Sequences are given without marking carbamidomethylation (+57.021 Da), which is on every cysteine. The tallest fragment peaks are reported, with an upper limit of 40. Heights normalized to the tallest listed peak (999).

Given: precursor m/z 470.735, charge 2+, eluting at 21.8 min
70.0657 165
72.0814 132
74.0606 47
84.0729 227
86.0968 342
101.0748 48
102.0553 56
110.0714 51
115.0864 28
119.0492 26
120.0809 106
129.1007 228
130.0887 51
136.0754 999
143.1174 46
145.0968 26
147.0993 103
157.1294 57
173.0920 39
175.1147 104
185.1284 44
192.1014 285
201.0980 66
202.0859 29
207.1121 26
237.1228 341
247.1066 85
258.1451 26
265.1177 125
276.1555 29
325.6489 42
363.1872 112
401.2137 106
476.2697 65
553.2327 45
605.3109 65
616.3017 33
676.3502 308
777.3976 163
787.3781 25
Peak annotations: immonium T (74.0606), immonium L/I (86.0968), immonium E (102.0553), y1-H2O (129.1007), immonium Y (136.0754), internal TA-CO (145.0968), internal TA (173.0920), a2 (237.1228), b2-H2O (247.1066), y2-H2O (258.1451), b2 (265.1177), y2 (276.1555), y3 (363.1872), y4 (476.2697), y5 (605.3109), y6 (676.3502), y7 (777.3976)
Putative peptide: YTAELSEK
Reliability: 99%
PTMs: none
Chemical formula: C41H65N9O16
Cleavages seen: 6 of 7
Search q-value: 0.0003
Neutral mass: 939.455 Da
Order not fixed by the main ion series: E7-K8

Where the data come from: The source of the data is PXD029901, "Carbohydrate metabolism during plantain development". Sampled organism(s): Musa AAB Group. Recorded for this sample: material: fruit pulp; extract: phenol extraction, ammonium acetate precipitation, tryptic digest. Proteins were cut into peptides with trypsin. Source instrument: Q Exactive.